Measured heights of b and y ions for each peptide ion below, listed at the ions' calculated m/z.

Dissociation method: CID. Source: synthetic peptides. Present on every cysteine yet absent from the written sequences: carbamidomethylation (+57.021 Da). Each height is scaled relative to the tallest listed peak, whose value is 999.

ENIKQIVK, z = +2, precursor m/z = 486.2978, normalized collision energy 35
147.113 370 y1
244.093 340 b2
246.181 340 y2
308.213 30 y5++
357.177 110 b3
359.265 230 y3
363.711 40 b6++
364.755 240 y6++
413.245 170 b7++
421.777 999 y7++
613.330 70 b5
615.419 959 y5
726.414 340 b6
728.503 549 y6
825.483 819 b7
842.546 30 y7

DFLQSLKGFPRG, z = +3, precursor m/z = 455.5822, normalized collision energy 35
263.103 180 b2
329.193 70 y3
331.193 40 y6++
376.187 40 b3
387.735 20 y7++
416.732 40 b7++
431.251 130 y8++
495.280 250 y9++
504.245 30 b4
518.777 20 b9++
533.283 60 y5
551.822 999 y10++
625.356 10 y11++

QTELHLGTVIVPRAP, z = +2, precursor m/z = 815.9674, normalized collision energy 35
343.209 49 y3
440.262 999 y4
440.730 146 b8++
539.330 341 y5
580.351 73 y11++
609.299 73 b5
636.893 73 y12++
652.414 244 y6
701.414 73 y13++
722.383 244 b6
751.482 171 y7
758.436 634 b14++
779.405 73 b7
852.530 97 y8
880.452 24 b8
909.552 560 y9
979.521 73 b9
1022.636 244 y10
1092.605 171 b10
1159.695 146 y11
1191.673 512 b11
1272.779 24 y12

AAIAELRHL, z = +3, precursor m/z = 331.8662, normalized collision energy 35
143.081 100 b2
256.166 10 b3
269.677 90 y4++
369.716 180 y6++
425.262 10 y3
426.259 999 y7++
431.748 10 b8++
461.777 200 y8++

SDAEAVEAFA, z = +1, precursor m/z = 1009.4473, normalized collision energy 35
474.183 20 b5
573.251 80 b6
702.294 70 b7
773.331 350 b8
920.400 999 b9
922.415 20 y9

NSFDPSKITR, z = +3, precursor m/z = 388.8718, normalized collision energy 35
175.119 50 y1
202.082 70 b2
276.167 20 y2
302.692 10 y5++
351.219 999 y6++
408.732 140 y7++
464.178 40 b4
482.267 599 y8++
517.346 10 y4
525.783 210 y9++

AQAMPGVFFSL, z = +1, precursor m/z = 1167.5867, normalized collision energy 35
655.323 100 b7
766.413 999 y7
802.392 120 b8
897.454 170 y8
949.460 170 b9
968.491 50 y9
1036.492 200 b10